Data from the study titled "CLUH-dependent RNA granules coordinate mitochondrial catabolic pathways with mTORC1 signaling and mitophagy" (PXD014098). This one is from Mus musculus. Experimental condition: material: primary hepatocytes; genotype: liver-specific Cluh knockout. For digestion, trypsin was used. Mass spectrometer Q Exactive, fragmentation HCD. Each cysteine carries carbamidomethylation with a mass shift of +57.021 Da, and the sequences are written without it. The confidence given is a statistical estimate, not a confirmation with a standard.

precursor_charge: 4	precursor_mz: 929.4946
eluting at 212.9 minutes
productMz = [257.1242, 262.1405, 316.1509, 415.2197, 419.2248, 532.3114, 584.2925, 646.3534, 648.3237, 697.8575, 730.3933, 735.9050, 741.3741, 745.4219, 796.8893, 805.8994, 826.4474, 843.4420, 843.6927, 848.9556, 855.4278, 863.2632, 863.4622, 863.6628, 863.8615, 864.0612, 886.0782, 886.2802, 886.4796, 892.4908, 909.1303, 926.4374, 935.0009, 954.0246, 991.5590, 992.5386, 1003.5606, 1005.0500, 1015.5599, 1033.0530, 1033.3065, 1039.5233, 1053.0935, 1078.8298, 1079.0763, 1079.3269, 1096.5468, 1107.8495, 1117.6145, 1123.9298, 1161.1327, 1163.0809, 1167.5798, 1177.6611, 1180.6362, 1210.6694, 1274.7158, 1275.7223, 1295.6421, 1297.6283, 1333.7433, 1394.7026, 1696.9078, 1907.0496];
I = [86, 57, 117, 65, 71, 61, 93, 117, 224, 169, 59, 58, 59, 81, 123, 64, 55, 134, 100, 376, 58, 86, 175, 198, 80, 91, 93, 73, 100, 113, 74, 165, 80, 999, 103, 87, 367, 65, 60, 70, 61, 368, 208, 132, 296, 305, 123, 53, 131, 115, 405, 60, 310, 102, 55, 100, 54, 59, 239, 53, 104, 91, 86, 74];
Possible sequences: {"ASSFYRDVLGAQVSEVVPLPEHGVSVVFVNLGNTK": "99%"}
Elemental formula: C168H264N44O51
Backbone bonds with an ion: 20 of 34
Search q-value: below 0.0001
Protein's organism: Mus musculus
Precursor neutral mass: 3713.949 Da
Order not shown by the fragments: A1-V8, P18-L19, P20-E21, G23-V24, S25-V26, G32-K35
Matched peaks: y18²⁺ = 954.0246 | y22²⁺ = 1161.1327 | y16²⁺ = 848.9556 | b9 = 1039.5233 | y19²⁺ = 1003.5606 | b11 = 1167.5798 | b12 = 1295.6421 | b12²⁺ = 648.3237 | y20²⁺ = 1053.0935 | b13²⁺ = 697.8575 | b8 = 926.4374 | y21²⁺ = 1117.6145 | b15-H2O²⁺ = 796.8893 | b10 = 1096.5468 | y6 = 646.3534 | internal VSE = 316.1509 | y8 = 892.4908 | y13 = 1333.7433 | y9 = 991.5590 | y11 = 1177.6611 | y23²⁺ = 1210.6694 | b11²⁺ = 584.2925 | b13 = 1394.7026 | internal GAQ = 257.1242 | y16 = 1696.9078 | y7 = 745.4219 | y18 = 1907.0496 | y4 = 419.2248 | internal VSEV = 415.2197 | b15²⁺ = 805.8994 | y5 = 532.3114 | b14²⁺ = 741.3741 | y14²⁺ = 735.9050 | b16²⁺ = 855.4278